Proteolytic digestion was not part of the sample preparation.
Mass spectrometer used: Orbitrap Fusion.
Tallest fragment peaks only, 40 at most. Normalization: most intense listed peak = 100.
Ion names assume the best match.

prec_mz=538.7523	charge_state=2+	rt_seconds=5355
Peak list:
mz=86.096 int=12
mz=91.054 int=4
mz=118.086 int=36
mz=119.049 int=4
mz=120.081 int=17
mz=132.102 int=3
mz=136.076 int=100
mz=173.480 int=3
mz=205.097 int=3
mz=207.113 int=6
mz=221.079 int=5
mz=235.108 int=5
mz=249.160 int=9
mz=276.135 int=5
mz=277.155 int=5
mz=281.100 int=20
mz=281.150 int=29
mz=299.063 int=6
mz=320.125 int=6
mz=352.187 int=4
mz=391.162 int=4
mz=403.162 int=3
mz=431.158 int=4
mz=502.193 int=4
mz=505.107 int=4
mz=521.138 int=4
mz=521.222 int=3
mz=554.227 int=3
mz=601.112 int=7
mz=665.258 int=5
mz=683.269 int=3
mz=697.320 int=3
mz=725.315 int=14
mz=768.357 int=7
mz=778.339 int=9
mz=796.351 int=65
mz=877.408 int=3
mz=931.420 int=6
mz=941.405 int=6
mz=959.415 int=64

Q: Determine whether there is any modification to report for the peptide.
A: No, none to report.

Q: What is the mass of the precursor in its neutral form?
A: From (m/z − 1.00728) × 2 we get 1075.490 Da.

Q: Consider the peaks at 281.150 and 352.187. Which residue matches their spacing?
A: With a residue mass of 71.037, alanine (A) matches the gap of 71.037.

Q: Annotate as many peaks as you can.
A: immonium L/I 86.10, y1 118.09, immonium F 120.08, immonium Y 136.08, int. GF 205.10, int. AY-CO 207.11, int. AY 235.11, a2 249.16, int. GFA 276.14, b2 277.16, y2 281.15, int. DGF 320.13, y3 352.19, int. DGFA 391.16, b4 521.22, a6 697.32, b6 725.32, a7 768.36, b7-H2O 778.34, b7 796.35, a8 931.42, b8-H2O 941.41, b8 959.42

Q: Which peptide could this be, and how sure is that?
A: YLEDGFAYV 0.99

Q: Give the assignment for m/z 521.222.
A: The peak at m/z 521.222 is assigned to b4, which represents the first 4 residues (YLED), charge 1+.

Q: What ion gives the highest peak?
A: Identity of m/z 136.076: immonium Y - the immonium ion of tyrosine.

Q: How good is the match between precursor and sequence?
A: m/z calculated: 538.7504. Resulting error: +3.5 ppm.